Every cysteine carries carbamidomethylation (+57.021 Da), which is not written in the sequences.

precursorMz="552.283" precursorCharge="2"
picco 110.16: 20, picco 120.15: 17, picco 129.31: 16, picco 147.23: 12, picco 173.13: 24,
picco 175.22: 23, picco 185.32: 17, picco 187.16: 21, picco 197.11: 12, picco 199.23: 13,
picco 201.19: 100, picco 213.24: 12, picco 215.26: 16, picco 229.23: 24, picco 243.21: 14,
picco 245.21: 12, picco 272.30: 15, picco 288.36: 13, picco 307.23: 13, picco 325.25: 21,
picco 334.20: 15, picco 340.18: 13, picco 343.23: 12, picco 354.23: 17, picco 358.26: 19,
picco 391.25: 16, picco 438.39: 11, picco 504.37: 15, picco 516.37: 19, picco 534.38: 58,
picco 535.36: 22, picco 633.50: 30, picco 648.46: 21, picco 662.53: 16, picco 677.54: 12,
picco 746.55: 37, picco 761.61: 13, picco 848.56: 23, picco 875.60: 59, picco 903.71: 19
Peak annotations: [(175.22, "y1 +R"), (391.25, "y3 +TD"), (504.37, "y4 +I"), (633.50, "y5 +E"), (746.55, "y6 +L"), (875.60, "y7 +E"), (438.39, "y7^2"), (229.23, "b2 +DI"), (358.26, "b3 +E"), (340.18, "b3-18"), (201.19, "a2")]
Possible peptides:
1. DIELEITDR, 99%
Elemental formula: C46H78N12O19; Theoretical neutral mass: 1102.5506 Da; Matched intensity: 40%; Source protein: Uncharacterized protein (DR_1748, Q9RTL2); Position in protein: 48-56; Precursor neutral mass: 1102.551 Da

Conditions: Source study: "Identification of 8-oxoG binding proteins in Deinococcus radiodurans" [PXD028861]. Species sampled: Deinococcus radiodurans R1 = ATCC 13939 = DSM 20539. Conditions of this sample: strain: R1 (ATCC 13939); material: whole-cell lysate; genotype: wild type; treatment: 8-oxoG-modified RNA bait; medium: TGY; time: harvested at OD600 0.8; extract: RNA affinity pull-down eluate. Enzyme: trypsin. Frag. method: HCD. Fragments were measured at unit resolution, so match them within 0.5 m/z.